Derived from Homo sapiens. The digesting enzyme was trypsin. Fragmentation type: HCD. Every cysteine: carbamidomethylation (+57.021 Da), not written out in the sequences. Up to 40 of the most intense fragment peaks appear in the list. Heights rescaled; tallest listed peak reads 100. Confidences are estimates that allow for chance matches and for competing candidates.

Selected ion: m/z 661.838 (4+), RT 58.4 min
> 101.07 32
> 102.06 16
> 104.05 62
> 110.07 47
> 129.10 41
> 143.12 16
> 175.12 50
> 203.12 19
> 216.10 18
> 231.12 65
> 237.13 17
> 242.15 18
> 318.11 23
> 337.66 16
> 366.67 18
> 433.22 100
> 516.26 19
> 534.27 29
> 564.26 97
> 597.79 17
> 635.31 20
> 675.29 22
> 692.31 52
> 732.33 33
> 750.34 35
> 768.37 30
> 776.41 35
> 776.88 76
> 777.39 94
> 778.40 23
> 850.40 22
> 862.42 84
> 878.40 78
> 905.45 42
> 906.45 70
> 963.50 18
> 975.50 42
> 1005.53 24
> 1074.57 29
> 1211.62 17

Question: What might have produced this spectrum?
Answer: REFTESQLQEGKHVIGLQMGSNR
ID confidence: very high, 99%
Runners-up: nothing close

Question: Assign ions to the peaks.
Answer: 433.22 [b3], 564.26 [y5], 862.42 [y8], 878.40 [b7], 776.88 [b13-H2O 2+], 104.05 [imm M], 692.31 [y6], 175.12 [y1], 110.07 [imm H], 975.50 [y9], 750.34 [b6], 732.33 [b6-H2O], 101.07 [imm Q], 1074.57 [y10], 534.27 [b4], 675.29 [y6-NH3], 850.40 [a7], 516.26 [b4-H2O], 242.15 [internal QL], 366.67 [b6-H2O 2+], 216.10 [internal SQ], 237.13 [internal HV], 1211.62 [y11], 337.66 [y6-H2O 2+], 102.06 [imm E]

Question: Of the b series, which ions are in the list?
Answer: b3, b4, b6 and b7.

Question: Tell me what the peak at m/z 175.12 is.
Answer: You are looking at y1 at m/z 175.12, which corresponds to the last residue (R), charge 1+.

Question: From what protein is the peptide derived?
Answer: Transgelin (TAGLN, Q01995), residues 161 to 183.